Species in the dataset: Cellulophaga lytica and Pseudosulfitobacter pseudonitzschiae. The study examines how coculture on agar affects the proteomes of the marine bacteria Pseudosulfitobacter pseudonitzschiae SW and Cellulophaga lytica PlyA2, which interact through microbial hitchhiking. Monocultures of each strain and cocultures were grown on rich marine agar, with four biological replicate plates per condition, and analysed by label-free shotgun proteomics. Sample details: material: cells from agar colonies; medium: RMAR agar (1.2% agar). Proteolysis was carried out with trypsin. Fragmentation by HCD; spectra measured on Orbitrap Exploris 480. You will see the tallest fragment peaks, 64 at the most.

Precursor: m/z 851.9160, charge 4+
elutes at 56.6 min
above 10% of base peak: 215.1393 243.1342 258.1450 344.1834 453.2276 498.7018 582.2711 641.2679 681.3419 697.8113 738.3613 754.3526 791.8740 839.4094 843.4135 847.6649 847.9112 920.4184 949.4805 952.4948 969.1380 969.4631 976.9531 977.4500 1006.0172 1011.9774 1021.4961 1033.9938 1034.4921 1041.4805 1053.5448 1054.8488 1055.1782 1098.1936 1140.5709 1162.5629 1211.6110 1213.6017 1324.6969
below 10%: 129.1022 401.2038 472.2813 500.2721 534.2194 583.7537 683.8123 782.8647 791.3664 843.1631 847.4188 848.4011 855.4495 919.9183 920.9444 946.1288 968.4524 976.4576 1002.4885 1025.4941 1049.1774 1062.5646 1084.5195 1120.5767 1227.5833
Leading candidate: IETGVANTGDAVDIIGMGAEKLASTITGVEMFR + a potassium ion in place of a proton (+37.956 Da) (site open)
Conf.: fairly high, 90%
Runners-up: none in contention
Protein: Elongation factor Tu (tuf, F0RA37)
Assignments:
y7: 839.4094
b2: 243.1342
y6: 738.3613
y31^3+ isotope: 1055.1782
a2: 215.1393
y10: 1140.5709
y18^2+: 949.4805
y11: 1211.6110
y8: 952.4948
y4: 582.2711
y31^3+: 1054.8488
y9: 1053.5448
parent-NH3^4+ isotope: 847.9112
parent-NH3^4+: 847.6649
y19^2+: 1006.0172
y12: 1324.6969
int EK: 258.1450
y28^3+: 969.1380
y5: 681.3419
y3: 453.2276
b3: 344.1834
y20^2+: 1062.5646
parent-H2O^4+: 847.4188
y16^2+: 855.4495
b4: 401.2038
b5: 500.2721